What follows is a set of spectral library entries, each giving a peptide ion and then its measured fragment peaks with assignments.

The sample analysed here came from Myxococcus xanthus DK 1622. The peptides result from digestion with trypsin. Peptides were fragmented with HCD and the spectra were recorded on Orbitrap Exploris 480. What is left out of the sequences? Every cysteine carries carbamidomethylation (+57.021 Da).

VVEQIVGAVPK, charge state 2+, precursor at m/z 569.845
1. MZ 258.109 height 222 assignment int(EQ)
2. MZ 267.149 height 87
3. MZ 295.145 height 57
4. MZ 325.186 height 83 assignment int(GAVP)
5. MZ 327.203 height 62 assignment int(VGAV)
6. MZ 328.186 height 127 assignment b3
7. MZ 334.140 height 178
8. MZ 341.218 height 81 assignment int(QIV)
9. MZ 343.235 height 163 assignment y3
10. MZ 345.213 height 62
11. MZ 353.182 height 186 assignment int(EQI-H2O)
12. MZ 357.176 height 125 assignment int(VEQ)
13. MZ 371.192 height 86 assignment int(EQI)
14. MZ 397.252 height 95
15. MZ 403.722 height 66
16. MZ 414.274 height 59 assignment y4
17. MZ 440.287 height 68
18. MZ 452.250 height 132
19. MZ 456.246 height 162 assignment b4
20. MZ 457.291 height 260
21. MZ 470.261 height 104 assignment int(VEQI)
22. MZ 471.293 height 536 assignment y5
23. MZ 477.256 height 126
24. MZ 509.273 height 68
25. MZ 528.326 height 282
26. MZ 551.327 height 59
27. MZ 580.310 height 85
28. MZ 598.320 height 162
29. MZ 659.366 height 383
30. MZ 683.446 height 448 assignment y7
31. MZ 697.387 height 190
32. MZ 794.477 height 105 assignment y8-NH3
33. MZ 796.456 height 86 assignment b8
34. MZ 806.435 height 249
35. MZ 811.505 height 368 assignment y8
36. MZ 922.538 height 90 assignment y9-H2O
37. MZ 923.528 height 81 assignment y9-NH3
38. MZ 940.546 height 1000 assignment y9
39. MZ 953.505 height 87
40. MZ 1039.615 height 108 assignment y10
Match probability: 99%